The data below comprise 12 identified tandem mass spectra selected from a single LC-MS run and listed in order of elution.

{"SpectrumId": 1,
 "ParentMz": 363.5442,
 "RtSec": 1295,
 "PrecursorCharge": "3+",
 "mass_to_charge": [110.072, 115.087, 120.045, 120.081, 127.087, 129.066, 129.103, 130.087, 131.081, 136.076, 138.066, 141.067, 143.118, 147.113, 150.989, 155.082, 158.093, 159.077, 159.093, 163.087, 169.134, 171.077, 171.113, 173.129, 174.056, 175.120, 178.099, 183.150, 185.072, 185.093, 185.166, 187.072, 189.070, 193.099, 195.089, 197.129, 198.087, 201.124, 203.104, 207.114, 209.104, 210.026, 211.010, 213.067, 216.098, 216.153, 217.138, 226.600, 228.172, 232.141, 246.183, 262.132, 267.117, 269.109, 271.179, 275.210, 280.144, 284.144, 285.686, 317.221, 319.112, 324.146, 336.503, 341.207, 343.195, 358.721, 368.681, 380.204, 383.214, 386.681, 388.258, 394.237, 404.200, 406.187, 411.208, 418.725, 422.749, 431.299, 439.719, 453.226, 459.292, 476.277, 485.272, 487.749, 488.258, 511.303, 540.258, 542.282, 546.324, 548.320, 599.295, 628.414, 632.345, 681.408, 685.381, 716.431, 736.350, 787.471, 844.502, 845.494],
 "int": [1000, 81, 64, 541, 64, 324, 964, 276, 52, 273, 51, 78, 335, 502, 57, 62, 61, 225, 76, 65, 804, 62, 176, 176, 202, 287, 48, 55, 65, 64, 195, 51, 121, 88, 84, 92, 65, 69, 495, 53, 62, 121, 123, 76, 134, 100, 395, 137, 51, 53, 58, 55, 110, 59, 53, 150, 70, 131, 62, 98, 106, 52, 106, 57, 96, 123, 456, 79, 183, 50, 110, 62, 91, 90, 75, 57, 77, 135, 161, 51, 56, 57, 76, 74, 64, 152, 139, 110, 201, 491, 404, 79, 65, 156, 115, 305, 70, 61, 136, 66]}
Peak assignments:
y1+: 147.11
y2+: 275.21
y4+: 431.30
y4++: 216.15
y5+: 546.32
y7+: 716.43
y7++: 358.72
y8+: 787.47
y8++: 394.24
y9+: 844.50
y9++: 422.75
y1-H2O+: 129.10
y1-NH3+: 130.09
b3-H2O+: 284.14
a2+: 217.14
Possible peptides:
* LMGAGLDGVKK [99%]
Further peaks fit a co-eluting peptide: KLEGGFAAAVK (3+, m/z 364.21): y2+ 246.18, y3+ 317.22, y4+ 388.26, y5+ 459.29, b5+ 485.27, b6+ 632.35

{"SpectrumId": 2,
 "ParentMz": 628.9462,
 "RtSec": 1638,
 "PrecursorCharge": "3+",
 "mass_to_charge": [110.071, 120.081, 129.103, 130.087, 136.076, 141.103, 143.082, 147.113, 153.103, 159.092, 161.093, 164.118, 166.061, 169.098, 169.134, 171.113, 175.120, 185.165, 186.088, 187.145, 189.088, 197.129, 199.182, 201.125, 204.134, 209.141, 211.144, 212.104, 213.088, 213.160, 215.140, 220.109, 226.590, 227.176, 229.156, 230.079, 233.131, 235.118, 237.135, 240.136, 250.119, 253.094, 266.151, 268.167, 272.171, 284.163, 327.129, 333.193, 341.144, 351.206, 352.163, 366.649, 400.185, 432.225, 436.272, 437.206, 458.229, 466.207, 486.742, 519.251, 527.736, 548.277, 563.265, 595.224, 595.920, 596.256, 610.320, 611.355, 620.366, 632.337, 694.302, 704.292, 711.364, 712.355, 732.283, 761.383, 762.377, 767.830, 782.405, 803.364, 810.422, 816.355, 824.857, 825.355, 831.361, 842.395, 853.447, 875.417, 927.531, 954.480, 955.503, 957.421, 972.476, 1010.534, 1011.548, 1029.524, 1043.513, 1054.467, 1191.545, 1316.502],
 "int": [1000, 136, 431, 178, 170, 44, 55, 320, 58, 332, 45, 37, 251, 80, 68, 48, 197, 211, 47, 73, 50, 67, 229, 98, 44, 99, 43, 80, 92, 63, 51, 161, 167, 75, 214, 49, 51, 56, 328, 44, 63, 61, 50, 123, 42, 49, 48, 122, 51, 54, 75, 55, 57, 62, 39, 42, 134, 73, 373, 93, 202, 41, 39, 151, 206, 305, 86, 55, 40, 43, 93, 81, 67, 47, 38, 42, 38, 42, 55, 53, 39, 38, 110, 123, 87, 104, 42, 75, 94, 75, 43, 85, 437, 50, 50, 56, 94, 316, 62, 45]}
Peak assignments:
y1+: 147.11
y2+: 333.19
y4+: 548.28
y6+: 842.40
y7+: 957.42
y8+: 1054.47
y8++: 527.74
y9+: 1191.55
y9++: 596.26
y13++: 824.86
y14+++: 595.92
b2+: 237.14
b3+: 352.16
b4+: 466.21
b5+: 563.27
b6+: 694.30
b7+: 831.36
y1-H2O+: 129.10
y1-NH3+: 130.09
y6-NH3+: 825.36
a2+: 209.14
a7+: 803.36
int. DNP: 327.13
Imm-H: 110.07
Imm-Y: 136.08
Imm-W: 159.09
Possible peptides:
* VHDNPMHPDMYSQWK [99%]

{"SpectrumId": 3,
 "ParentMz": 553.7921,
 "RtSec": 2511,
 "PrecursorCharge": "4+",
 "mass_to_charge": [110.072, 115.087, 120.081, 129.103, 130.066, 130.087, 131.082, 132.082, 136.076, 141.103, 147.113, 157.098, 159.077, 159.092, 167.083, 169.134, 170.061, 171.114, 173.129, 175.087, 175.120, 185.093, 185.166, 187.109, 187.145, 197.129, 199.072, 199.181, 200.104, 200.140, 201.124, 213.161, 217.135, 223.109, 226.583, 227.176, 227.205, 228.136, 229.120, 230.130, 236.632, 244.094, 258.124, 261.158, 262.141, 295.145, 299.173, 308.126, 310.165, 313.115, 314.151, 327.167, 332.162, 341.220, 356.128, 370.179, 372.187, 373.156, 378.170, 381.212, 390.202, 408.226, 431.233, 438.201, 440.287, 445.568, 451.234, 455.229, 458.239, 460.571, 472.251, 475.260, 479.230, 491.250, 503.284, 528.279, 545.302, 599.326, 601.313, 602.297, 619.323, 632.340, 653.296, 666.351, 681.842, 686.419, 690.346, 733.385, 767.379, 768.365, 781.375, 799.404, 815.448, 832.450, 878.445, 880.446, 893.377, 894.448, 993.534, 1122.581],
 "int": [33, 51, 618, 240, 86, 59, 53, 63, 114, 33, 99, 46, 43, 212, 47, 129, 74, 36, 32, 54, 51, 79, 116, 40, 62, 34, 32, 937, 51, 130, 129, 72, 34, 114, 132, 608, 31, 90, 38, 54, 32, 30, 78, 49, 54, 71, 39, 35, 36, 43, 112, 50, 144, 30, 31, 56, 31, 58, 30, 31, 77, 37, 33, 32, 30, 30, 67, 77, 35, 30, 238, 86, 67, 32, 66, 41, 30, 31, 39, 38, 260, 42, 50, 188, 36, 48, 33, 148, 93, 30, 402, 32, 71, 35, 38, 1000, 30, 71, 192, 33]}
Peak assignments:
y1+: 147.11
y2+: 261.16
y2++: 131.08
y4+: 472.25
y4++: 236.63
y5+: 619.32
y5++: 310.17
y7+: 815.45
y7++: 408.23
b2+: 258.12
b3+: 373.16
b5+: 599.33
y1-H2O+: 129.10
y1-NH3+: 130.09
y4-NH3+: 455.23
y5-NH3+: 602.30
b13-H2O++: 690.35
a2+: 230.13
int. VFPN: 458.24
Imm-F: 120.08
Imm-W: 159.09
Possible peptides:
* WADIIKPGSVNTDPVFPNNK [90%]
Further peaks fit a co-eluting peptide: ILVDYLQDK (2+, m/z 553.81): b2+ 227.18, y2+ 262.14, y3+ 390.20, y4+ 503.28, y5+ 666.35, y6+ 781.38, y7+ 880.45, y8+ 993.53

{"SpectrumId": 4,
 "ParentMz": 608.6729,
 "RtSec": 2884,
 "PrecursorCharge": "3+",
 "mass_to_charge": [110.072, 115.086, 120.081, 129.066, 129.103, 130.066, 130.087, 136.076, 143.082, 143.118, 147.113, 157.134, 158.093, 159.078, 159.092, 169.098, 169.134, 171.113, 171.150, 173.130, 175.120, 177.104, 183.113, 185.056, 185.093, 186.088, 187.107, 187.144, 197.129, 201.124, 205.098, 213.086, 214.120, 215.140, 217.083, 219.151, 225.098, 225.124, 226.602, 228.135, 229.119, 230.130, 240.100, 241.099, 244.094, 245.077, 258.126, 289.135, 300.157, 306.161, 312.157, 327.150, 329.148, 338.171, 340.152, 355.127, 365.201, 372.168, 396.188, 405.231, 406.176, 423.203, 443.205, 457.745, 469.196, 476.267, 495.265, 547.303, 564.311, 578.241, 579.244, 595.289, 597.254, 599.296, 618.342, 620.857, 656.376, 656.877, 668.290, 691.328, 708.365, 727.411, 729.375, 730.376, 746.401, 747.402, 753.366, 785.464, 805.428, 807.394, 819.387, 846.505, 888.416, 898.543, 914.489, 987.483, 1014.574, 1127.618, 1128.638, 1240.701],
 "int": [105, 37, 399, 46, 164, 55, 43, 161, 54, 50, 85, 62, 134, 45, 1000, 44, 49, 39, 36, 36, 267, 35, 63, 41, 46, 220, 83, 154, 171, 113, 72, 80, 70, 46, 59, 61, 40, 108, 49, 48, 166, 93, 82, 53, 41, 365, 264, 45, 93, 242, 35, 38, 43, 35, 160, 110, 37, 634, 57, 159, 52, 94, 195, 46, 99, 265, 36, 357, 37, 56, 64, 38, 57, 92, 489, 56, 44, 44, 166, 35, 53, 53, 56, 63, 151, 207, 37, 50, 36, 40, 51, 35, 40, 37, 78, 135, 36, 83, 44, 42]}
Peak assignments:
y1+: 147.11
y7+: 785.46
y8+: 898.54
y10+: 1127.62
y10++: 564.31
y11+: 1240.70
y11++: 620.86
y12++: 656.38
y14++: 727.41
b2+: 229.12
b3+: 300.16
y1-H2O+: 129.10
y1-NH3+: 130.09
y2-NH3+: 187.11
a2+: 201.12
y12++ isotope: 656.88
Possible peptides:
* LDAAAAALNDLSLRPQGK [90%]

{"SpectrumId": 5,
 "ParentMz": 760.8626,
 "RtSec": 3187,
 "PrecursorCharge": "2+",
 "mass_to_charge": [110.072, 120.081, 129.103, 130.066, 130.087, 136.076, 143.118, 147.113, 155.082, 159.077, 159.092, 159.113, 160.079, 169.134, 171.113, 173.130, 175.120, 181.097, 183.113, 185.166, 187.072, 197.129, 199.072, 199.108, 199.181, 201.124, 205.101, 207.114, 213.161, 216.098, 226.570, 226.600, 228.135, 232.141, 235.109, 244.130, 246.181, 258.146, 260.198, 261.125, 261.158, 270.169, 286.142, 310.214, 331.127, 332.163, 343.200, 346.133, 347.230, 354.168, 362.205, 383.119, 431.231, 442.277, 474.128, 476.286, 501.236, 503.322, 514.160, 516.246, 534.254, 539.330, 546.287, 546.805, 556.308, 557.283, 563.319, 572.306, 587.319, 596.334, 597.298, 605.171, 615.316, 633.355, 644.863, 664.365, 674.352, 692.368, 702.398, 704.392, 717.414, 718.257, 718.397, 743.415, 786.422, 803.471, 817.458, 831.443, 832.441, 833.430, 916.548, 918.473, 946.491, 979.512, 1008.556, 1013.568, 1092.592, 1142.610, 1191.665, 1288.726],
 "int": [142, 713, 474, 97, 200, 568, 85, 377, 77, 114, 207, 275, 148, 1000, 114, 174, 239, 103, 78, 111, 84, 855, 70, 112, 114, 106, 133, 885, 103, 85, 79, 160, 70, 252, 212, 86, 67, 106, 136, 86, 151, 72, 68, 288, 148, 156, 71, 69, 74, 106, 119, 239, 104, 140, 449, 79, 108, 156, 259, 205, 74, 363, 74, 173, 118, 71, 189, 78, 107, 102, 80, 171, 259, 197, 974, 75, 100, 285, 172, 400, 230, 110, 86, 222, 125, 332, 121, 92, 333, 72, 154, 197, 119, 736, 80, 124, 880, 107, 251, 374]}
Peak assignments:
y1+: 147.11
y2+: 261.16
y3+: 362.21
y6+: 633.36
y7+: 704.39
y8+: 803.47
y9+: 916.55
b2+: 199.07
b4+: 474.13
b5+: 605.17
b6+: 718.26
y1-H2O+: 129.10
y1-NH3+: 130.09
y2-NH3+: 244.13
Possible peptides:
* (-17.03)-QSDC(+57.02)MIVAGTLTNK [90%]
Further peaks fit a co-eluting peptide: MTPTKPMVVETFSEYPPLGR (3+, m/z 760.72): y1+ 175.12, y2+ 232.14, y4+ 442.28, y5+ 539.33, y6+ 702.40, y7+ 831.44, y8+ 918.47

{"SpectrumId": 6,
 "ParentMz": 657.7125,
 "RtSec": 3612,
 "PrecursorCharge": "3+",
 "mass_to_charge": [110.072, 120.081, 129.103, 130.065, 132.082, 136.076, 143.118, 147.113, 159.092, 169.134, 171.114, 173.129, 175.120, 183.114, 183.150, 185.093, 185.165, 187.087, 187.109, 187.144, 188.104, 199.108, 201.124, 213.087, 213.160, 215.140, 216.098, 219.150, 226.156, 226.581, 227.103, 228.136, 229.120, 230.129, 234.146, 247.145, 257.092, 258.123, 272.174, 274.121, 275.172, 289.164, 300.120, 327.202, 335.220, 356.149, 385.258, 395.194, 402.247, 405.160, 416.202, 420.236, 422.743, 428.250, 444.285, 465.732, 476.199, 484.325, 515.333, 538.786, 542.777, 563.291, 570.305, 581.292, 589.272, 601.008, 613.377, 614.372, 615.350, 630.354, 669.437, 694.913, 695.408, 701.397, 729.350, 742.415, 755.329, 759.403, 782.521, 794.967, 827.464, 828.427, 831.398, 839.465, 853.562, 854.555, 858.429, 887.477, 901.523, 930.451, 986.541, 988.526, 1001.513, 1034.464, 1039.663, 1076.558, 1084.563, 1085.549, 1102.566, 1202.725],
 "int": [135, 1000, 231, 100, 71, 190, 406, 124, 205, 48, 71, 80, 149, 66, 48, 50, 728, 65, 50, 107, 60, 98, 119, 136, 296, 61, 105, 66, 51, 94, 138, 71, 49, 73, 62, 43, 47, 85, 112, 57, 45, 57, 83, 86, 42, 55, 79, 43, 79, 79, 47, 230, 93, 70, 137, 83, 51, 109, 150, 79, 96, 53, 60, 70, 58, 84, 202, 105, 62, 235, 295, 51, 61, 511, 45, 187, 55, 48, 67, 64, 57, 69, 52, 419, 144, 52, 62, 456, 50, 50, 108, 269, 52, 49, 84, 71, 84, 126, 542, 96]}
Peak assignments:
y1+: 147.11
y2+: 234.15
y4+: 444.29
y6+: 669.44
y6++: 335.22
y7+: 782.52
y8+: 853.56
y10+: 1039.66
y11+: 1202.73
y13++: 694.91
y15++: 794.97
b2+: 171.11
y1-H2O+: 129.10
b10-H2O+: 1001.51
a2+: 143.12
Imm-Y: 136.08
Possible peptides:
* GLPDSISVYSVALPKPLSK [90%]
Further peaks fit a co-eluting peptide: VINTWADIINR (2+, m/z 657.86): y1+ 175.12, b2+ 213.16, y2+ 289.16, y3+ 402.25, b4+ 428.25, y4+ 515.33, y6+ 701.40, y7+ 887.48, y8+ 988.53, y9+ 1102.57

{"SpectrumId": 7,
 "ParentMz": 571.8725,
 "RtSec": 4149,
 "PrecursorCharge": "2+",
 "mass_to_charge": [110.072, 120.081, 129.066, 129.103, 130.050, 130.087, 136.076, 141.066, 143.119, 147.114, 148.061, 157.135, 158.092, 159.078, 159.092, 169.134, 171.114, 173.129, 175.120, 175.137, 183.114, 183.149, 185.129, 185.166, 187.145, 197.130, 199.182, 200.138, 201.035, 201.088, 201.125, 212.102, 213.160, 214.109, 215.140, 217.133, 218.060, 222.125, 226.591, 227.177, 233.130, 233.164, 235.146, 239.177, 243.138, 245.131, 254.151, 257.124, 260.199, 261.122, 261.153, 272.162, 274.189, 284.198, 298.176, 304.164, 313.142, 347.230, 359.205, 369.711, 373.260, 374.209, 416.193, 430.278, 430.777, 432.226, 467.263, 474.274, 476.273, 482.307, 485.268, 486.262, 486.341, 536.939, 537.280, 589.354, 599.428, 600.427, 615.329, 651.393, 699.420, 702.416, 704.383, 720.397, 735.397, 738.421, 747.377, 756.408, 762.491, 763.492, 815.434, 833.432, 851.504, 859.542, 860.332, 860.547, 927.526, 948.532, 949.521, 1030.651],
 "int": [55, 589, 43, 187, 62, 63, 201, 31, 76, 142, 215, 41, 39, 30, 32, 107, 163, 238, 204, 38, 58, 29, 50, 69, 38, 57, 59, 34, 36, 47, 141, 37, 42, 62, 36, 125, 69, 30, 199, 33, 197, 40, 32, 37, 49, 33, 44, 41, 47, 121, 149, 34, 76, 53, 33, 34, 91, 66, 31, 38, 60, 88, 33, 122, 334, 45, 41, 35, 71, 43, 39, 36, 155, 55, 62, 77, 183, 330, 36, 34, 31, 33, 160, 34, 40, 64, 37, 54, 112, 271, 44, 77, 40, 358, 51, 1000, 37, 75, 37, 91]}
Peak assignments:
y1+: 175.12
y2+: 274.19
y3+: 373.26
y4+: 486.34
y5+: 599.43
y6+: 762.49
y7+: 859.54
y7++: 430.28
b2+: 171.11
b3+: 284.20
y1-NH3+: 158.09
a2+: 143.12
Imm-Y: 136.08
Possible peptides:
* LGLPYLLVVR [99%]

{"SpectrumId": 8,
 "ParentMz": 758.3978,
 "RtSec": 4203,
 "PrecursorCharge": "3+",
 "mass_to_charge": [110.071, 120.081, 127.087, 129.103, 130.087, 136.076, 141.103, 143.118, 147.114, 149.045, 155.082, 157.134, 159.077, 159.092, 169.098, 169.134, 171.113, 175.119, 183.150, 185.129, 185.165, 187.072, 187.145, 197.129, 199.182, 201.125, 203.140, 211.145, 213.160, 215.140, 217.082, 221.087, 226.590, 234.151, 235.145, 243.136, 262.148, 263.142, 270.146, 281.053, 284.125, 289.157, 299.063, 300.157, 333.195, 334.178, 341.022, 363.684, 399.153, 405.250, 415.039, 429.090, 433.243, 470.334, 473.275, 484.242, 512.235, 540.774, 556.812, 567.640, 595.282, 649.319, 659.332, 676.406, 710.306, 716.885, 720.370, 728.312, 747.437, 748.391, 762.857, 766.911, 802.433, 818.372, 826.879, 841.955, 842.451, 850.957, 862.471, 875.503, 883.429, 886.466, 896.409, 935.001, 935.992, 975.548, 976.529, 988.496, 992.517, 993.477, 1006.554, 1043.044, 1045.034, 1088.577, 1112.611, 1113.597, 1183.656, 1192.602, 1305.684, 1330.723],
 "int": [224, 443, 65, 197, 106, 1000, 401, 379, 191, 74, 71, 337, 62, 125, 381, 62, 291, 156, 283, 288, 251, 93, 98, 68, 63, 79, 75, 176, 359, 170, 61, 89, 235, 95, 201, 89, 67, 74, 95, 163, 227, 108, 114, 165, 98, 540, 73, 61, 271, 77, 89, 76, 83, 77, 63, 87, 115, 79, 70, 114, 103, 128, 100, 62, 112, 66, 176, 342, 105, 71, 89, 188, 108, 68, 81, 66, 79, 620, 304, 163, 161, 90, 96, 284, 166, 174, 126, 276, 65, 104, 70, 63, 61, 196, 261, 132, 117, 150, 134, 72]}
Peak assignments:
y1+: 147.11
y2+: 333.20
y8++: 540.77
y12++: 762.86
y13++: 826.88
y14++: 883.43
y16++: 988.50
y16+++: 659.33
y17++: 1045.03
b2+: 185.13
y1-H2O+: 129.10
y1-NH3+: 130.09
y13-NH3++: 818.37
a2+: 157.13
Imm-F: 120.08
Imm-W: 159.09
Possible peptides:
* AILPILQAEEDERFVSEWK [90%]

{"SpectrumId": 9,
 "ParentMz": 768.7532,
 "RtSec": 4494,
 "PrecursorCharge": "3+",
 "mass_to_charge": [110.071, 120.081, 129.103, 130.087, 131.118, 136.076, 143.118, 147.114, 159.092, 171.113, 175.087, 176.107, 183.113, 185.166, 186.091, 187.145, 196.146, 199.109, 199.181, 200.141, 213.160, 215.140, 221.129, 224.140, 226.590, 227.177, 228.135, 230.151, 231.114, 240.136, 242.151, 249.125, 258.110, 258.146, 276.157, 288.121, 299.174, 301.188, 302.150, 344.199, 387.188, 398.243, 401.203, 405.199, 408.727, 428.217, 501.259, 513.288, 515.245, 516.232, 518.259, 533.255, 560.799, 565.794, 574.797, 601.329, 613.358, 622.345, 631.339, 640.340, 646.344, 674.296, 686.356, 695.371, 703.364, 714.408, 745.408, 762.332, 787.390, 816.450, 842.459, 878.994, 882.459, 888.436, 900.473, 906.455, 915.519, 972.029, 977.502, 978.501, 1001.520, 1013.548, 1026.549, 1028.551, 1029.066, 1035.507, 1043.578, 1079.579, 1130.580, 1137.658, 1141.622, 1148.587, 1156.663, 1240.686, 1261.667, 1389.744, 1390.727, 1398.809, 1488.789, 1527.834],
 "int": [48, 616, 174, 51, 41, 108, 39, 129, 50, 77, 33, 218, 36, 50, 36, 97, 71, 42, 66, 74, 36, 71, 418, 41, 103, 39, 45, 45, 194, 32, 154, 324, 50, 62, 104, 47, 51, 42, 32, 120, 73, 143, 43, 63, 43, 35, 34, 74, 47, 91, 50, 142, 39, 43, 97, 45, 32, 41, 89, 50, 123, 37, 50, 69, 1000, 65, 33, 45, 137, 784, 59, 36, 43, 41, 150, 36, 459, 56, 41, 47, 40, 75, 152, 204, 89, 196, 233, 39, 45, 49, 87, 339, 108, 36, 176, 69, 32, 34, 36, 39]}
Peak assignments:
y1+: 147.11
y2+: 276.16
y3+: 405.20
y4+: 533.26
y5+: 646.34
y6+: 703.36
y7+: 816.45
y7++: 408.73
y8+: 915.52
y9+: 1043.58
y10+: 1156.66
y12+: 1398.81
y13+: 1527.83
y15++: 878.99
y17++: 972.03
b2+: 249.13
b8+: 906.46
b9+: 1035.51
b9++: 518.26
b10+: 1148.59
b10++: 574.80
b11+: 1261.67
b11++: 631.34
b12+: 1389.74
b12++: 695.37
b13+: 1488.79
b19++: 1079.58
y1-H2O+: 129.10
y1-NH3+: 130.09
y2-H2O+: 258.15
y3-H2O+: 387.19
y4-H2O+: 515.25
y4-NH3+: 516.23
y9-NH3+: 1026.55
y9-H2O++: 513.29
b2-H2O+: 231.11
b3-H2O+: 344.20
b10-H2O+: 1130.58
b10-H2O++: 565.79
b12-H2O++: 686.36
a2+: 221.13
int. LG-CO: 143.12
int. LG: 171.11
int. VL-CO: 185.17
int. TL-CO: 187.15
int. LL-CO: 199.18
int. QV-CO: 200.14
int. VL: 213.16
int. TL: 215.14
int. LL: 227.18
int. QV: 228.14
int. TK: 230.15
int. LQ: 242.15
int. QE: 258.11
int. GET: 288.12
int. GLQ: 299.17
int. QVLG: 398.24
int. TLGE: 401.20
int. GLQE: 428.22
Imm-F: 120.08
Possible peptides:
* FTLGETKEELLQVLGLQEEK [99%]

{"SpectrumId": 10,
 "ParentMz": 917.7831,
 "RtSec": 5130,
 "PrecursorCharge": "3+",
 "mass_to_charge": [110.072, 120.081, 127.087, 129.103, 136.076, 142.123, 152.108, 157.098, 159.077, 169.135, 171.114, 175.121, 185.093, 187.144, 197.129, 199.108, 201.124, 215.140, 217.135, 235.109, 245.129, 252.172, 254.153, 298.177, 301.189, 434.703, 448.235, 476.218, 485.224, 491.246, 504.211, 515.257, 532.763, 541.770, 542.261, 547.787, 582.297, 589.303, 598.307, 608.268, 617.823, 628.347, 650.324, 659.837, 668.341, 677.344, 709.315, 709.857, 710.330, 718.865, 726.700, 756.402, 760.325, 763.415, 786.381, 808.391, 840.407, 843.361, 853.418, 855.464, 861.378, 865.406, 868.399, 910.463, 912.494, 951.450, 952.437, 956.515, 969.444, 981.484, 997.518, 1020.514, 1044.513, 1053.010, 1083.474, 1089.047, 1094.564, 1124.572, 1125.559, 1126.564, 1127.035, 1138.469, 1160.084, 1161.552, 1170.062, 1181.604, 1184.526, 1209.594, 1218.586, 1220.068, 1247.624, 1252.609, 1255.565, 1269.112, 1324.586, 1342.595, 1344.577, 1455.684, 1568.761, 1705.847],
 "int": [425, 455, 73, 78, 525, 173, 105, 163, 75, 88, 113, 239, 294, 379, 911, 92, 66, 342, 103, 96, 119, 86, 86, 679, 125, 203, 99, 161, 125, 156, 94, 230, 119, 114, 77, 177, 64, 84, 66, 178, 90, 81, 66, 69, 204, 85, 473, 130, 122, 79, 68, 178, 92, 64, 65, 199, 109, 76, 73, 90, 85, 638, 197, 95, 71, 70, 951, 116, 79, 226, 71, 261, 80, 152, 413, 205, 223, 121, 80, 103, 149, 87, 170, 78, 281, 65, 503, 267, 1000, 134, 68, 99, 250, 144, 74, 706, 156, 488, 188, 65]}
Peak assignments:
y1+: 175.12
y3+: 448.24
y4+: 608.27
y5+: 709.32
y6+: 808.39
y7+: 865.41
y8+: 952.44
y9+: 1083.47
y10+: 1184.53
y11+: 1255.57
y12+: 1342.60
y13+: 1455.68
y14+: 1568.76
y15+: 1705.85
y15++: 853.42
y19++: 1053.01
y21++: 1170.06
y22++: 1218.59
y23++: 1269.11
b2+: 215.14
y12-H2O+: 1324.59
y21-NH3++: 1161.55
y22-H2O++: 1209.59
b2-H2O+: 197.13
b3-H2O+: 298.18
a2+: 187.14
int. GV-CO: 129.10
int. GV: 157.10
int. SA: 159.08
int. TP-CO: 171.11
int. PS: 185.09
int. TP: 199.11
int. IS: 201.12
int. SF: 235.11
int. PSFGD: 504.21
Imm-H: 110.07
Imm-F: 120.08
Possible peptides:
* LTTPSFGDLNHLISATMSGVTC(+57.02)C(+57.02)LR [99%]

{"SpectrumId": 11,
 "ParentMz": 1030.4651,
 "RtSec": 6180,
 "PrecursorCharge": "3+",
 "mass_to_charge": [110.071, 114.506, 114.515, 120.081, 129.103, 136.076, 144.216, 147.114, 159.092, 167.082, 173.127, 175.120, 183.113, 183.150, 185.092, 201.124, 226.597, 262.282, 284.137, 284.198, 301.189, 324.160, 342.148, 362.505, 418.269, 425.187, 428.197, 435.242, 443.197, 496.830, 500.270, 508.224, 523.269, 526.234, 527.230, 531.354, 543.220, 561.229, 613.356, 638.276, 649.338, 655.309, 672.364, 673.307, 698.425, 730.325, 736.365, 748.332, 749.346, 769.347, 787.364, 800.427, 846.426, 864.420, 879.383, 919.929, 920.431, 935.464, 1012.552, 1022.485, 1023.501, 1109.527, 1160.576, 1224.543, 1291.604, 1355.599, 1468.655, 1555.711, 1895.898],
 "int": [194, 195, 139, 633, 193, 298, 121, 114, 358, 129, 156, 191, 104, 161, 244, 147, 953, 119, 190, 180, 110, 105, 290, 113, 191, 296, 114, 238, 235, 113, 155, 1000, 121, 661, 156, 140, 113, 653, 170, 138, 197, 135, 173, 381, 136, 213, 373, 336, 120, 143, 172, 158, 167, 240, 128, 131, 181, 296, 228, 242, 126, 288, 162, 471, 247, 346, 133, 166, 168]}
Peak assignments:
y1+: 175.12
y3+: 435.24
y5+: 649.34
y6+: 736.37
y7+: 864.42
y8+: 935.46
y9+: 1022.49
y10+: 1109.53
y11+: 1224.54
y12+: 1355.60
y13+: 1468.66
y14+: 1555.71
y16++: 919.93
y17+: 1895.90
b3+: 342.15
b4+: 443.20
b7+: 748.33
b8+: 879.38
y6-CH4SO+: 672.36
y7-CH4SO+: 800.43
y7-H2O+: 846.43
y12-CH4SO+: 1291.60
y14-H2O++: 769.35
b4-H2O+: 425.19
b5-H2O+: 526.23
b6-H2O+: 673.31
b7-H2O+: 730.33
int. VT-CO: 173.13
int. VT-H2O: 183.11
int. VT: 201.12
int. GPWS: 428.20
Imm-F: 120.08
Imm-W: 159.09
y16++ isotope: 920.43
Possible peptides:
* (-17.03)-QMVTTFGMSDIGPWSLMDSSAQSDVIM(+15.99)R [99%]

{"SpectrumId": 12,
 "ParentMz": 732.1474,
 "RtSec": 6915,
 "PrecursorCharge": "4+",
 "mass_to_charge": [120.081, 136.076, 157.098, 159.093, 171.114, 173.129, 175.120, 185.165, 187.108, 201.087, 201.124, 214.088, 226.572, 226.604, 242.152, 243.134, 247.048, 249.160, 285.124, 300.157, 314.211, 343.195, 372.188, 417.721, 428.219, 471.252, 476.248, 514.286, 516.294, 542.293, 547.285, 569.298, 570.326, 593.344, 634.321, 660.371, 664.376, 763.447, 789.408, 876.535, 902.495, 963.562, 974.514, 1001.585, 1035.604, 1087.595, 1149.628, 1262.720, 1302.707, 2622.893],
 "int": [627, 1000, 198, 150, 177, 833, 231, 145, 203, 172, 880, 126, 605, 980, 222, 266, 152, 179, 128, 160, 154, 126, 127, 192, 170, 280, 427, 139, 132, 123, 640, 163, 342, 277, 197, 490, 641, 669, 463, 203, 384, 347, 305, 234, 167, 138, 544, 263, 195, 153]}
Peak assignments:
y5+: 476.25
y6+: 547.29
y7+: 660.37
y8+: 789.41
y9+: 902.50
y13+: 1302.71
b2+: 157.10
b6+: 471.25
b7+: 570.33
b12-H2O+: 1087.60
int. AAV: 242.15
int. AEV: 300.16
Imm-Y: 136.08
Possible peptides:
* VGATAAVYTASILEYLTAEVLELAGNASK [90%]
Further peaks fit a co-eluting peptide: TVIDASLVAGFTIR (2+, m/z 731.92): y1+ 175.12, b2+ 201.12, b3+ 314.21, y5+ 593.34, y6+ 664.38, y7+ 763.45, y8+ 876.54, y9+ 963.56, y11+ 1149.63, y12+ 1262.72

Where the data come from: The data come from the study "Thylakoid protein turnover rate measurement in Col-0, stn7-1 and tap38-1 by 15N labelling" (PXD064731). The sample comes from Arabidopsis thaliana. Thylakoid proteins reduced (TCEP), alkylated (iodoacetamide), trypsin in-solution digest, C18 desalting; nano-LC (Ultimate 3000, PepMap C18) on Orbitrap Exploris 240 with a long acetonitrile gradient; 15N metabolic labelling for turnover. Sample details: strain: Col-0; genotype: wild type; treatment: 15N metabolic labelling. Enzymatic digestion was performed using trypsin. Fragment spectra were generated by HCD and measured on Orbitrap Exploris 240.